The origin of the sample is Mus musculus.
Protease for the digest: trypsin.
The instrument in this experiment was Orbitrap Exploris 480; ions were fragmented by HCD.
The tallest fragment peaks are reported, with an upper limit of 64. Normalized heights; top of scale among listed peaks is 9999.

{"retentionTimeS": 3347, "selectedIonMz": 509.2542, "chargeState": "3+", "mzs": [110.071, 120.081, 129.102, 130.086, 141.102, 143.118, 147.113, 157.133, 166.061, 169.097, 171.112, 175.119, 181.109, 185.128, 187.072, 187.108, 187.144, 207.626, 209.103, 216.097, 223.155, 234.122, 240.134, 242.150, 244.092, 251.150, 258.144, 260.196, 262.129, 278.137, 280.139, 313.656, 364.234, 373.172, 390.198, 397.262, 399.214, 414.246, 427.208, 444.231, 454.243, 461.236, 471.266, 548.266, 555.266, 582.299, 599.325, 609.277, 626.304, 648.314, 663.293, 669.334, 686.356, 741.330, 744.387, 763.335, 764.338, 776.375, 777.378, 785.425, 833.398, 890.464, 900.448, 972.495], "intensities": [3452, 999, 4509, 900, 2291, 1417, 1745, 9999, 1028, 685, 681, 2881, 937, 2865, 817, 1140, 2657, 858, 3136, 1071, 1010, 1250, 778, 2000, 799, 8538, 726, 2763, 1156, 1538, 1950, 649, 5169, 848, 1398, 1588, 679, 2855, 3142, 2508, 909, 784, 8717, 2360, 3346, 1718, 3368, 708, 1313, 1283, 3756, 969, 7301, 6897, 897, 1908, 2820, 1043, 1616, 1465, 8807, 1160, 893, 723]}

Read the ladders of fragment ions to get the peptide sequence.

Since the precursor at m/z 509.2542 has charge 3+, its neutral mass is 1524.741 Da.

y ladder, starting at 19.018 for water plus a proton, read from the C-terminus:
y1 175.119: +156.101 = R
y ion 414.246: +239.127 = a gap (residues unknown)
y ion 471.266: +57.020 = G
y ion 599.325: +128.059 = Q
y ion 686.356: +87.031 = S
y ion 785.425: +99.069 = V
y ion 900.448: +115.023 = D
MH+ exceeds the last y ion by 625.30, corresponding to a gap (residues unknown)

b series, read from the N-terminus, starting from a proton (1.007):
b2 209.103: +208.096 = a gap consistent with A + H
b3 280.139: +71.036 = A
b4 427.208: +147.069 = F
b5 555.266: +128.058 = Q
b6 626.304: +71.038 = A
b7 741.330: +115.026 = D

Reading, N- to C-terminus: <208.096>AFQADVSQG<239.127>R (unresolved stretches are given as masses).

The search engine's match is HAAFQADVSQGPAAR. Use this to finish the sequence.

The gap of 208.096 is HA, calculated 208.096.
The gap of 239.127 is PAA, calculated 239.127.
Its calculated mass is 1524.743 Da, and the precursor gives 1524.741.

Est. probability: 0.99
Fragment ions: Imm-H (110.07); Imm-F (120.08); internal-PA-CO (141.10); internal-PA (169.10); y1 (175.12); a2 (181.11); internal-AD (187.07); internal-VS (187.11); y4^2 (207.63); b2 (209.10); internal-SQ (216.10); internal-PAA (240.13); b3-H2O (262.13); b5^2 (278.14); b3 (280.14); b6^2 (313.66); internal-ADVS (373.17); a4 (399.21); y4 (414.25); b4 (427.21); y5-NH3 (454.24); y5 (471.27); b5 (555.27); y6-NH3 (582.30); y6 (599.33); b6-NH3 (609.28); b6 (626.30); y7-NH3 (669.33); y7 (686.36); b7 (741.33); y8 (785.43); y9 (900.45)